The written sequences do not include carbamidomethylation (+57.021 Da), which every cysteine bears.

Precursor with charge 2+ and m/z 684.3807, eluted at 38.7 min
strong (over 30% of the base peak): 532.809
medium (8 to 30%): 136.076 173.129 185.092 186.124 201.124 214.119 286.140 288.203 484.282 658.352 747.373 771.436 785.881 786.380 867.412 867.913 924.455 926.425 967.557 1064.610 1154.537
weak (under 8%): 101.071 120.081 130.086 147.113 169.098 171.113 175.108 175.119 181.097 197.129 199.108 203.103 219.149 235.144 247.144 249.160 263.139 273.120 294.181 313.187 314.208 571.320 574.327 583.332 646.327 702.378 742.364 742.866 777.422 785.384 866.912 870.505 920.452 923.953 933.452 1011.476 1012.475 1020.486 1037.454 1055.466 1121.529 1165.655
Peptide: TTTPPVLSGPEIR (0.99)
PTMs: none
Formula: C60H102N16O20
Calculated monoisotopic mass: 1366.7456 Da
Backbone bonds with an ion: 9 of 12
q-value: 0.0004
Order not fixed by the main ion series: G9-E11
Matched peaks:
| m/z | ion |
|---|---|
| 175.119 | y1 |
| 288.203 | y2 |
| 571.320 | y5 |
| 658.352 | y6 |
| 771.436 | y7 |
| 870.505 | y8 |
| 967.557 | y9 |
| 484.282 | y9 2+ |
| 1064.610 | y10 |
| 532.809 | y10 2+ |
| 1165.655 | y11 |
| 583.332 | y11 2+ |
| 203.103 | b2 |
| 574.327 | y11-H2O 2+ |
| 185.092 | b2-H2O |
| 286.140 | b3-H2O |
| 175.108 | a2 |
| 171.113 | int. TP-CO |
| 173.129 | int. LS-CO |
| 181.097 | int. TP-H2O |
| 197.129 | int. PV |
| 199.108 | int. TP |
| 201.124 | int. LS |
| 294.181 | int. PPV |

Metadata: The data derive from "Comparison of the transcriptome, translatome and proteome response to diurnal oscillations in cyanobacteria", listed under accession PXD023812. Material from Synechocystis sp. PCC 6803 substr. GT-I was analysed. The sample: strain: PCC 6803 substrain GT-I; material: cells; medium: BG-11; setting: turbidostat photobioreactor, artificial day-night light regime, 7% CO2. Protein digestion was performed with trypsin. MS/MS on Q Exactive HF, fragmentation by HCD.